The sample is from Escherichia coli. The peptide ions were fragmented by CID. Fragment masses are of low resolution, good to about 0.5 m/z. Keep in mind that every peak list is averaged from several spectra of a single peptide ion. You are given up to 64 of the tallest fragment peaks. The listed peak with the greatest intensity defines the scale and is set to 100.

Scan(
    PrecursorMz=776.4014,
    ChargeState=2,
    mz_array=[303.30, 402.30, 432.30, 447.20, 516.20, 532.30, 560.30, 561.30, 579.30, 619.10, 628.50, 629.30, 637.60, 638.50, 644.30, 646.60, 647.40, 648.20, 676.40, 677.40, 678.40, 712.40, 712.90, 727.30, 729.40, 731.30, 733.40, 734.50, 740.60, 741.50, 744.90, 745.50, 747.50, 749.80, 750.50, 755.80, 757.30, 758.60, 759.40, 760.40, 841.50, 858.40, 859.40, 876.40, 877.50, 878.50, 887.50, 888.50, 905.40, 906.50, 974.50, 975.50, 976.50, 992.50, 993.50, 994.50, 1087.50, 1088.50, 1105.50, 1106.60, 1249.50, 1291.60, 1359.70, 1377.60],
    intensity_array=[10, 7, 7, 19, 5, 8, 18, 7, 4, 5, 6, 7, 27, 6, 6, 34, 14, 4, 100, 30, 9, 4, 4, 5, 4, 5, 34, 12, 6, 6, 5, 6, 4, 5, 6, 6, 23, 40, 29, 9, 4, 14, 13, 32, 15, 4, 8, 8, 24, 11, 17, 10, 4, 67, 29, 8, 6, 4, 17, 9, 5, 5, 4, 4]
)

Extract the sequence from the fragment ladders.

Precursor (2+) at m/z 776.4014: neutral mass 1550.788 Da.

The y-ion series, read from the C-terminus, with a start of 19.018 (water plus a proton):
y2 303.30: +284.28 = tentatively F + H, or H + M(+15.99), or K/Q + R, order unknown
y3 432.30: +129.00 = E
y4 579.30: +147.00 = F
y5 676.40: +97.10 = P
y7 905.40: +229.00 = tentatively D + N, or K/Q + T, order unknown
y8 992.50: +87.10 = S
y9 1105.50: +113.00 = L/I
y10 1291.60: +186.10 = W
Last y ion to MH+: 260.20 = tentatively E + M, or F + L/I, or L/I + M(+15.99), or P + Y, order unknown

Stepping through the b ions from the N-terminus, beginning from a proton (1.007):
b? 447.20: +446.19 = a gap (residues unknown)
b? 560.30: +113.10 = L/I
b? 876.40: +316.10 = a gap (residues unknown)
b? 1249.50: +373.10 = a gap (residues unknown)
b? 1377.60: +128.10 = K/Q
Gap from the last b ion to MH+ - H2O: 156.18 = R

These steps get as far as (260.20 Da)WLS(229.00 Da)PFE(K/Q)R, leaving the gaps open. Each L may be isoleucine.

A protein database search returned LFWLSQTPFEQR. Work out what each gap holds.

LF weighs 260.152, for the gap of 260.20.
QT weighs 229.106, for the gap of 229.00.
The peptide's calculated mass is 1550.788 Da.

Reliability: very high, 99%
Matched peaks:
mz,ion
676.40,y5
992.50,y8
646.60,y10^2+
876.40,b7
677.40,y5 isotope
993.50,y8 isotope
905.40,y7
757.30,b6-H2O
447.20,b3
560.30,b4
974.50,y8-H2O
1105.50,y9
877.50,b7 isotope
858.40,b7-H2O
906.50,y7 isotope
303.30,y2
975.50,y8-H2O isotope
1106.60,y9 isotope
887.50,y7-H2O
532.30,a4
629.30,b5-H2O
432.30,y3
1087.50,y9-H2O
1249.50,b10
1291.60,y10
579.30,y4
1377.60,b11
1359.70,b11-H2O